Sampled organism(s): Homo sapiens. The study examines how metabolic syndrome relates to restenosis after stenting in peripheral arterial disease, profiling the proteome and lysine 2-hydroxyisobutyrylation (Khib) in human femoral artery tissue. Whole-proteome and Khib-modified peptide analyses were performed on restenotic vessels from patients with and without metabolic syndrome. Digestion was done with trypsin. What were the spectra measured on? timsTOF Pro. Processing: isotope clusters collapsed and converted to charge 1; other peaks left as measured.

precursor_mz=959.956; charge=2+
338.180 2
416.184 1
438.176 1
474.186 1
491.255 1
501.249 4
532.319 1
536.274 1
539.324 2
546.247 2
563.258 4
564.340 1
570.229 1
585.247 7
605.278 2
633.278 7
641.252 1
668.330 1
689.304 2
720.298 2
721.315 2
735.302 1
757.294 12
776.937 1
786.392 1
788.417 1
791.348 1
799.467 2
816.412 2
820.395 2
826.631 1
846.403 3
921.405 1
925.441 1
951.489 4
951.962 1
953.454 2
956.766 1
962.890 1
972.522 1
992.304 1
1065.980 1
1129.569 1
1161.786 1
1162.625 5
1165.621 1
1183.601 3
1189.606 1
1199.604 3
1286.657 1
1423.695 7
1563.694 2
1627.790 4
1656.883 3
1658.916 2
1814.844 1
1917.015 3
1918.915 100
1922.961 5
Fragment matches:
1918.915  prec
633.278  b6
1423.695  y12
1627.790  y14
501.249  y3
1199.604  y10
605.278  a6
338.180  y2
720.298  b7
1814.844  y16-17
1286.657  y11
791.348  b8
Top hit: SGFGFHSAQDSALLYYR (confidence 85%); alternatively none of these (confidence 15%)
Modified residues: none; Formula: C88H123N23O26; Calculated mass: 1917.9010 Da; Explained intensity: 58%; Measured neutral mass: 1917.897 Da; Order taken from the database: S1-F3, G4-F5, Q9-L14, Y16-R17